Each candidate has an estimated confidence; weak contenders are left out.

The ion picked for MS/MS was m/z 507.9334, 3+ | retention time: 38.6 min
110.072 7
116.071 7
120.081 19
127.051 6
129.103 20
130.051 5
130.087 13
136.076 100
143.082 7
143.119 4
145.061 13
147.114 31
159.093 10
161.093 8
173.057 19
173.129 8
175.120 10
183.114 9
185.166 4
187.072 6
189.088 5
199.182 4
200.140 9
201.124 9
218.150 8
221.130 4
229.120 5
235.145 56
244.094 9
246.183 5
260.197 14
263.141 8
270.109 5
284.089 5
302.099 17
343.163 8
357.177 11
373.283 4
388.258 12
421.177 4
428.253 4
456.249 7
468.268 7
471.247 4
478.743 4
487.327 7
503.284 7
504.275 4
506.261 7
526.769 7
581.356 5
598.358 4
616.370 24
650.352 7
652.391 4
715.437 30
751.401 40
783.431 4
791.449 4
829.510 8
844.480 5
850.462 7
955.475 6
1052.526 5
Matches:
  LDQLPGDMAIGHVR (90%)
Modified residues: none
Share of listed intensity explained: 11%
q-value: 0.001
Peak labels: 110.072 is H immonium, 175.120 is y1, 201.124 is a2, 229.120 is b2, 357.177 is b3, 468.268 is y4, 526.769 is y10^2, 581.356 is y5, 652.391 is y6, 783.431 is y7, 955.475 is y9, 1052.526 is y10
Further peaks fit a co-eluting peptide: DGEVENILK [z=2] - 147.114 is y1, 173.057 is b2, 260.197 is y2, 302.099 is b3, 373.283 is y3, 487.327 is y4, 616.370 is y5, 715.437 is y6, 844.480 is y7

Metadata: Proteins were subjected to digestion with trypsin. Precursors were fragmented using HCD.